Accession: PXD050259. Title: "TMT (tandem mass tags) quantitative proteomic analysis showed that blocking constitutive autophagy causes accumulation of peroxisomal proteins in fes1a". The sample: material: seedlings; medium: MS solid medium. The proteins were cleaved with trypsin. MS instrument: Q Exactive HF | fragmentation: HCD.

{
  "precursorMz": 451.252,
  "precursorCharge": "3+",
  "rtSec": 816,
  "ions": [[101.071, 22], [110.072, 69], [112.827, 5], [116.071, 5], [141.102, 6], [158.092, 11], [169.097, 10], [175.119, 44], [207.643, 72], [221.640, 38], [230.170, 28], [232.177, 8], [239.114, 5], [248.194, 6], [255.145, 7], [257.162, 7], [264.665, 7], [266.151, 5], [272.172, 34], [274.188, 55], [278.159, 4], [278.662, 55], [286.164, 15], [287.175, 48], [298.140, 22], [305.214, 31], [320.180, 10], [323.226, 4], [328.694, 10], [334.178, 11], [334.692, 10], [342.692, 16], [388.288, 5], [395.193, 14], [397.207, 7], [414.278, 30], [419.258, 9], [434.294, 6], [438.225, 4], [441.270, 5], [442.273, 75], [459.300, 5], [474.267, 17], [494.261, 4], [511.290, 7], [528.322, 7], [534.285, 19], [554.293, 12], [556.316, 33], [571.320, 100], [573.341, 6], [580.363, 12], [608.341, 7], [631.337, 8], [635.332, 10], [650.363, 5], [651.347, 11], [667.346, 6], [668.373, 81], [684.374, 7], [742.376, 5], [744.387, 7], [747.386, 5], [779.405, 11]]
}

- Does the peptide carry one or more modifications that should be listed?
  Yes. On the peptide: a TMTpro tag on the N-terminus.

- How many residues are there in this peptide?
  Length: 9 residues.

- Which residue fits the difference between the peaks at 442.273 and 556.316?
  The peaks are 114.043 apart, matching asparagine (N) with residue mass 114.043.

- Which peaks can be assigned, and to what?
  175.12 y1
274.19 y2
474.27 y4
571.32 y5
286.16 y5^2+
668.37 y6
334.69 y6^2+
266.15 y7^3+
442.27 b1
221.64 b1^2+
556.32 b2
278.66 b2^2+
684.37 b3
342.69 b3^2+
158.09 y1-NH3
257.16 y2-NH3
554.29 y5-NH3
650.36 y6-H2O
651.35 y6-NH3
779.41 y7-NH3
667.35 b3-NH3
334.18 b3-NH3^2+
414.28 a1
528.32 a2
141.10 int PA-CO
169.10 int PA
298.14 int PAE
395.19 int PPAE
397.21 int PAEV
494.26 int PPAEV
101.07 imm(Q)
110.07 imm(H)
305.21 tag ion

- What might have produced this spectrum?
  [TMTpro]-HNQPPAEVR (99%)